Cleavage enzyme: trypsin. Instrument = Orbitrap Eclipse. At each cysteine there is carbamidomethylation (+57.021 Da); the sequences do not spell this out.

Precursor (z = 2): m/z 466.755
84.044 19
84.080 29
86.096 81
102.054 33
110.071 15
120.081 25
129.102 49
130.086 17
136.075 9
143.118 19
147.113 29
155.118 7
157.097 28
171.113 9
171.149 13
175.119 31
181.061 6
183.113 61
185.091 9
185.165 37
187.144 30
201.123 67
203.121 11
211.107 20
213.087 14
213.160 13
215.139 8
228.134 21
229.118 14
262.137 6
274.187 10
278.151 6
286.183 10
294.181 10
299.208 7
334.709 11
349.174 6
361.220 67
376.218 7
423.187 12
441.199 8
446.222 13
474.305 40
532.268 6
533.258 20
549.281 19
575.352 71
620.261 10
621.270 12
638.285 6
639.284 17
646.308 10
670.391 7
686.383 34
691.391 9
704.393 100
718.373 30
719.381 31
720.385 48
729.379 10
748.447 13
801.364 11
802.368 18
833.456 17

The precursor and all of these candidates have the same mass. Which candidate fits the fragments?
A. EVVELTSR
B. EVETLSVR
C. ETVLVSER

EVETLSVR, candidate B.

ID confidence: 99%
Interpreted peaks:
- y1, 175.12
- y2, 274.19
- y3, 361.22
- y4, 474.31
- y5, 575.35
- y6, 704.39
- b2, 229.12
- y6-H2O, 686.38
- b2-H2O, 211.11
- b4-H2O, 441.20
- a1, 102.05
- a2, 201.12
- internal TL-CO, 187.14
- internal TL, 215.14
- imm(E-H2O), 84.04
- imm(L/I), 86.10